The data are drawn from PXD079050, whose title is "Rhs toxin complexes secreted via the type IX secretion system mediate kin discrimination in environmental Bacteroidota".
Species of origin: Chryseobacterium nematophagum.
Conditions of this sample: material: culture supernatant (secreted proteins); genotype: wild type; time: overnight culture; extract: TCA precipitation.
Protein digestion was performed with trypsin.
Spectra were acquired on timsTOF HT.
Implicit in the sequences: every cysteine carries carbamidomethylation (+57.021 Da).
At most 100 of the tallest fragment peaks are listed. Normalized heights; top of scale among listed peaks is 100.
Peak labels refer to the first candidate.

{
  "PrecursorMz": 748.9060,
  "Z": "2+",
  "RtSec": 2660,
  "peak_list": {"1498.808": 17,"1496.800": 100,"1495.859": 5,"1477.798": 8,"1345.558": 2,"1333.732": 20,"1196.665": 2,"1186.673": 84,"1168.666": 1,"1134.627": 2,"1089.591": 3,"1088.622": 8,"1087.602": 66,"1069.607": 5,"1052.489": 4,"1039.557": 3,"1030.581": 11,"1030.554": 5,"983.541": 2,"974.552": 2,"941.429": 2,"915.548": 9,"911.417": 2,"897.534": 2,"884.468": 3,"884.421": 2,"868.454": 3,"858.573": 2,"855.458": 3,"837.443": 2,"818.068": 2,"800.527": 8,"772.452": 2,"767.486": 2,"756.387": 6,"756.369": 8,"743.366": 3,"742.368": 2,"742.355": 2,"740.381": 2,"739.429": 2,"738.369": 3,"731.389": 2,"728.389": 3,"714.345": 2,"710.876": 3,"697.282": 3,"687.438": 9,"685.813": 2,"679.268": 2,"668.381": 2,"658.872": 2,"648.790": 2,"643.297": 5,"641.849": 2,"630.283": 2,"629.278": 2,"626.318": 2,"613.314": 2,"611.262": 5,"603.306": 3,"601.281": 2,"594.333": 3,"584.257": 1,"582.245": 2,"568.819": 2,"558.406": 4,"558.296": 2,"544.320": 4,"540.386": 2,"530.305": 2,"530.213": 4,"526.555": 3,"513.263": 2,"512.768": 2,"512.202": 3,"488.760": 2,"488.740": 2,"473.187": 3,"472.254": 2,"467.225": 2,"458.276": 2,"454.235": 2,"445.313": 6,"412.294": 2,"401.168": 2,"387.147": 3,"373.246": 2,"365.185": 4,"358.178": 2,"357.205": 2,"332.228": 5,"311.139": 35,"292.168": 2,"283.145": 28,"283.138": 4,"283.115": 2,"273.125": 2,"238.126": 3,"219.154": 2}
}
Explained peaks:
a2: 283.145
b2: 311.139
y3: 332.228
int(VGDD): 387.147
int(GDDL): 401.168
int(LLKG): 412.294
y4: 445.313
y8++: 458.276
b4: 467.225
int(DDLE): 473.187
y5: 558.406
b5: 582.245
b6-H2O: 679.268
y6: 687.438
b6: 697.282
precursor-NH3++: 740.381
y7: 800.527
y8-H2O: 897.534
y8: 915.548
y9: 1030.581
b9: 1052.489
y10-H2O: 1069.607
y10: 1087.602
y11-H2O: 1168.666
y11: 1186.673
y12: 1333.732
precursor: 1496.800
Rank 1: YFVGDDLELLKGK
ID confidence: 0.99
Could also be: none in contention
Mods: none
Chemical formula: C70H109N15O21
Calculated monoisotopic mass: 1495.7922 Da
Precursor error: +3.5 ppm
Matched intensity: 67%
Cleavages seen: 10 of 12
Species: Chryseobacterium nematophagum
Precursor neutral mass: 1495.797 Da
Order not shown by the fragments: K11-K13